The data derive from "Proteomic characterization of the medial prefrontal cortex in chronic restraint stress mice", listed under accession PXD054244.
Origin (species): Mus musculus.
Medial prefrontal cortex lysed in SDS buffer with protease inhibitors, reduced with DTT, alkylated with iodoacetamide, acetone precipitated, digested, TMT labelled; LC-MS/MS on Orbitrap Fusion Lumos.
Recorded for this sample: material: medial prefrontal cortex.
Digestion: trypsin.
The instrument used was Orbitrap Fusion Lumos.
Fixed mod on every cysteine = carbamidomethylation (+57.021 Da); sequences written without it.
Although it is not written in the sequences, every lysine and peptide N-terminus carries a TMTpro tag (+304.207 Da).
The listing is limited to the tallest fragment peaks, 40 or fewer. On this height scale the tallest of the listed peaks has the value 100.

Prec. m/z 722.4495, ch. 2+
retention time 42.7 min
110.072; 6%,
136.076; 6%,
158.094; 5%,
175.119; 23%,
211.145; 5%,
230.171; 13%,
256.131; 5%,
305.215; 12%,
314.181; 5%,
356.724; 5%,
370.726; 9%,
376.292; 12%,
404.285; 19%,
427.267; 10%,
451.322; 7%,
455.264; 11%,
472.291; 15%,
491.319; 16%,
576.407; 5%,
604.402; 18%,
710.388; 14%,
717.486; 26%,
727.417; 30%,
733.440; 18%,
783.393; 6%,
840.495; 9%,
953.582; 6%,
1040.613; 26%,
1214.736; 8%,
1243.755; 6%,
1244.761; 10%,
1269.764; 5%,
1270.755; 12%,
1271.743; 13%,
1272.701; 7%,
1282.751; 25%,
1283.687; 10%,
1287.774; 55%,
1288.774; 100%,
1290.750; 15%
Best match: VSILPGTPLSR
ID confidence: high, 99%
Monoisotopic mass: 1442.8782 Da | Share of listed intensity explained: 42% | Backbone bonds with an ion: 6 of 10 | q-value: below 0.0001 | Source protein: Calcium-activated potassium channel subunit alpha-1 (Kcnma1, Q08460) | Residues: 845-855 | Taxon: Mus musculus | Neutral mass: 1442.884 Da | Order not shown by the fragments: P5-T7, P8-S10
Annotated peaks: 175.119: y1 +R, 472.291: y4 +PLS, 727.417: y7 +PGT, 840.495: y8 +L, 953.582: y9 +I, 1040.613: y10 +S, 404.285: b1 +V, 491.319: b2 +S, 604.402: b3 +I, 717.486: b4 +L, 1269.764: b10, 158.094: y1-NH3, 455.264: y4-NH3, 710.388: y7-NH3, 376.292: a1, 576.407: a3, 256.131: internal-PGT, 305.215: whole tag